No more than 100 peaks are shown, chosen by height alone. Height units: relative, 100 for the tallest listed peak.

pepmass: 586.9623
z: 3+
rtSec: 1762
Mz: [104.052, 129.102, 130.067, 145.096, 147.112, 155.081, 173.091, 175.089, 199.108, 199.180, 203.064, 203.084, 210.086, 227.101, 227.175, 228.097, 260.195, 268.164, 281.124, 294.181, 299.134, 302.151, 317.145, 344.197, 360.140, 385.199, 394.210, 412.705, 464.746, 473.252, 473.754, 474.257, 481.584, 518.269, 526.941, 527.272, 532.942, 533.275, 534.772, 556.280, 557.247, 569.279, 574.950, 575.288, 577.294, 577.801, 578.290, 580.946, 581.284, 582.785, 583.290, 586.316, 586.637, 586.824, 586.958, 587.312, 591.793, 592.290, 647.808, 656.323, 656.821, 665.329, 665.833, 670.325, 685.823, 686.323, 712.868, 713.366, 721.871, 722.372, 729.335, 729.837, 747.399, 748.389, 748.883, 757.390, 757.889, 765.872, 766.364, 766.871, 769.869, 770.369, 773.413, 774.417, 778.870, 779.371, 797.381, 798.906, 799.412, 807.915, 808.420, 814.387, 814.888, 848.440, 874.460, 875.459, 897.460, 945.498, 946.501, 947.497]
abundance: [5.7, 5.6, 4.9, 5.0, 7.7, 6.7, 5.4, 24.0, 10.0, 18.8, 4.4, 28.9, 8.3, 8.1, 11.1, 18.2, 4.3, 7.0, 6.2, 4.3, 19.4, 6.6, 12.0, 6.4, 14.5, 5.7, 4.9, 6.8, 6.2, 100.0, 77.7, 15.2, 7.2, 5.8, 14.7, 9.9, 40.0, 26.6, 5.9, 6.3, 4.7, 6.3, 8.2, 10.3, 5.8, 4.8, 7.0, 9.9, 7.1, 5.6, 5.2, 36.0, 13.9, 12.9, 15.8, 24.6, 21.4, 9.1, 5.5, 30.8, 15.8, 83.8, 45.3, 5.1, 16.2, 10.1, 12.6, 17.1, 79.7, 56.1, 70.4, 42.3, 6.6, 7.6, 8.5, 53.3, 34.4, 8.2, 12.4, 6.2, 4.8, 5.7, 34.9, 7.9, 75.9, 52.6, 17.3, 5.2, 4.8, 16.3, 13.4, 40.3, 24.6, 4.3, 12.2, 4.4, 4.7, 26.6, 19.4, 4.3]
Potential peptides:
#1 GSTAIFNGHTPSSNGALK, very high
PTMs: none; Molecular formula: C75H119N23O26; Calculated mass: 1757.8697 Da; Precursor error: -2.6 ppm; Explained intensity: 38%; Bond coverage: 10 of 17; Precursor neutral mass: 1757.865 Da; Stretches of unproven order: G1-S2, G8-H9, P11-A16
Assignments:
147.112,y1
260.195,y2
773.413,y8
874.460,y9
534.772,y11++
591.793,y12++
665.329,y13++
721.871,y14++
757.390,y15++
807.915,y16++
317.145,b4
577.294,b6
129.102,y1-H2O
582.785,y12-H2O++
656.323,y13-H2O++
712.868,y14-H2O++
713.366,y14-NH3++
748.389,y15-H2O++
748.883,y15-NH3++
798.906,y16-H2O++
228.097,b3-H2O
299.134,b4-H2O
586.958,p+++
583.290,y12-H2O++ isotope
592.290,y12++ isotope
656.821,y13-H2O++ isotope
665.833,y13++ isotope
722.372,y14++ isotope
757.889,y15++ isotope
774.417,y8 isotope
799.412,y16-H2O++ isotope
808.420,y16++ isotope
875.459,y9 isotope

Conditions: Experimental condition: run type: standard. Fragmentation mode: HCD. Source: synthetic peptides.